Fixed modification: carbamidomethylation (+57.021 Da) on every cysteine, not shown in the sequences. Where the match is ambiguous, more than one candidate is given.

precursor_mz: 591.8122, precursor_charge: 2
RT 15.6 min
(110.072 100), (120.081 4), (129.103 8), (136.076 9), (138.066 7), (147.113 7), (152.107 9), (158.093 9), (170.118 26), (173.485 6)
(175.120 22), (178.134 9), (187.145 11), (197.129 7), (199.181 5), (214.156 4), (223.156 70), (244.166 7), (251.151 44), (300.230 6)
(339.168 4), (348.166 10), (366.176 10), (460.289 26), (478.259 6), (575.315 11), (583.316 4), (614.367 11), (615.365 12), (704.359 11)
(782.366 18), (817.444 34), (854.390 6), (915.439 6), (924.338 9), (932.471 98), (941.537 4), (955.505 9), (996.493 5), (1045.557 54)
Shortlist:
- HLDIEDK(hib)AR	0.90
Theoretical neutral mass: 1181.6041 Da | Precursor error: +4.9 ppm | Matched intensity: 70% | Cleavages seen: 7 of 8 | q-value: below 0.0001 | Source protein: Coiled-coil-helix-coiled-coil-helix domain containing 3 (Chchd3, D3Z0L4) | Taxon: Mus musculus | Precursor neutral mass: 1181.610 Da
Identified fragments:
- y1, 175.120
- y3, 460.289
- y4, 575.315
- y5, 704.359
- y6, 817.444
- y7, 932.471
- y8, 1045.557
- b2, 251.151
- b3, 366.176
- y1-NH3, 158.093
- y7-NH3, 915.439
- b3-H2O, 348.166
- a2, 223.156
- imm(H), 110.072

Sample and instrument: Source organism: Mus musculus. The proteins underwent trypsin digestion. MS2 spectra: HCD, acquired on Q Exactive Plus.